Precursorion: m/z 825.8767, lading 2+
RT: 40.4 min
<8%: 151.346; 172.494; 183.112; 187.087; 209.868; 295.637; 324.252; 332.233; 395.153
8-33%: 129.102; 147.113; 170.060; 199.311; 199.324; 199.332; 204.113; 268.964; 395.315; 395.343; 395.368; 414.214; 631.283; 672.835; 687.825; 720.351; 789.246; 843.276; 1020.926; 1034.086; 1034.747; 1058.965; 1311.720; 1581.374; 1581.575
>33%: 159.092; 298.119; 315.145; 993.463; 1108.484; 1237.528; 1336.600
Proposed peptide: WQVEN(deam)SWGDESGKK (very strong, 99%)
Monoisotopic mass: 1649.7322 Da; Mass error: +4.0 ppm; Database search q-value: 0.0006; Neutral mass: 1649.739 Da
Peak labels: 147.113 [y1] | 332.233 [y3] | 720.351 [y7] | 993.463 [y9] | 1108.484 [y10] | 1237.528 [y11] | 1336.600 [y12] | 315.145 [b2] | 414.214 [b3] | 129.102 [y1-H2O] | 298.119 [b2-NH3] | 159.092 [imm W]

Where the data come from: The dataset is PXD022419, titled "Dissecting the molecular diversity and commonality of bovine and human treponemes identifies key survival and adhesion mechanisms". Peptides were produced with trypsin as the protease. The instrument used was Q Exactive.